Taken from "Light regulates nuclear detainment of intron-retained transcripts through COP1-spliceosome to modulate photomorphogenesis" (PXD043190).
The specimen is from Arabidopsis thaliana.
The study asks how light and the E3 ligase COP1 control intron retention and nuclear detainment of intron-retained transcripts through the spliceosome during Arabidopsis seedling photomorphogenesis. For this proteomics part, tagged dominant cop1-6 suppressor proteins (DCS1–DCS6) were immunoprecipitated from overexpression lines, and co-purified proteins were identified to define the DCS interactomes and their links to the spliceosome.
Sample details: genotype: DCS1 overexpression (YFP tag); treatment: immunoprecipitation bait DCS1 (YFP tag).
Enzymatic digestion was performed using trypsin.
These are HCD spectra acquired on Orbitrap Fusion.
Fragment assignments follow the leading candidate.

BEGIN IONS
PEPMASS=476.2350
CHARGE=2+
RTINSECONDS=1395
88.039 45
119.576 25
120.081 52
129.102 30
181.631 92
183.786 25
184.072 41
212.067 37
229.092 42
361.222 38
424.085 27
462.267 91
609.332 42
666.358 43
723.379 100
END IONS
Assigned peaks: {"Imm-F": 120.081, "b2-NH3": 212.067, "b2": 229.092, "y3": 361.222, "y4": 462.267, "y5": 609.332, "y6": 666.358, "y7": 723.379}
Top hit: NNGGFTSVR 0.99
Modified residues: none
Molecular formula: C39H62N14O14
Calculated monoisotopic mass: 950.4570 Da
Precursor error: -1.6 ppm
Backbone bonds with an ion: 5 of 8
Observed mass: 950.455 Da
Termini: one end was not made by the enzyme
Order taken from the database: S7-R9